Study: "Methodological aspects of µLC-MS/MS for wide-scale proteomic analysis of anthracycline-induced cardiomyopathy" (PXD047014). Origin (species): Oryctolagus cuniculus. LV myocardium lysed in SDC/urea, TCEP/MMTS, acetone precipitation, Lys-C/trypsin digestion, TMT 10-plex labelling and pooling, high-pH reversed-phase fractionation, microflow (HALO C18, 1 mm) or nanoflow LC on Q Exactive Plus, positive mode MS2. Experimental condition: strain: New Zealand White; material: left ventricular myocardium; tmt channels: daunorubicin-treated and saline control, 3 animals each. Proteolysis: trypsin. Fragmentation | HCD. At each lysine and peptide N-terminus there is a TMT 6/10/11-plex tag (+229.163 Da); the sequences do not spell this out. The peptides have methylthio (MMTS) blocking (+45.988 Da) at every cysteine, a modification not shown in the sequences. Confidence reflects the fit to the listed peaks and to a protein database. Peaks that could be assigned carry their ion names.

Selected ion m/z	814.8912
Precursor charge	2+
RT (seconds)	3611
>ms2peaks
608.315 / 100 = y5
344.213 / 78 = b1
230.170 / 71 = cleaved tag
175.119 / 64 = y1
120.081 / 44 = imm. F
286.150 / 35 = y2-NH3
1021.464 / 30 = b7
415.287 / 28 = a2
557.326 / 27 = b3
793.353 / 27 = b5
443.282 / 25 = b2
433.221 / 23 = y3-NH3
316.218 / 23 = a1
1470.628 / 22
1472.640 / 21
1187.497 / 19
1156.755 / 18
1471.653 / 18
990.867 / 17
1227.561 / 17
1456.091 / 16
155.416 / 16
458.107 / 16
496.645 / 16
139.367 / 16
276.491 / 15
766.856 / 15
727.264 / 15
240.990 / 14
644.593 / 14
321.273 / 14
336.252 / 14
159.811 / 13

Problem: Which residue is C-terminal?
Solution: Residue: arginine (R).

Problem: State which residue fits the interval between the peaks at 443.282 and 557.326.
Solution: The gap equals 114.044 and corresponds to asparagine (N), which has a residue mass of 114.043.

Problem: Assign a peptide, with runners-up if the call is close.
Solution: {"NVNCSIDASFQR": 0.99}

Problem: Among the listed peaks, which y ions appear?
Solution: y1 and y5.

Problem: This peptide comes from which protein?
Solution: Hydroxymethylglutaryl-CoA lyase, mitochondrial (GALE, G1T5X6), residues 139 to 150.

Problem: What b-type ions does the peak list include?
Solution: b1, b2, b3, b5 and b7.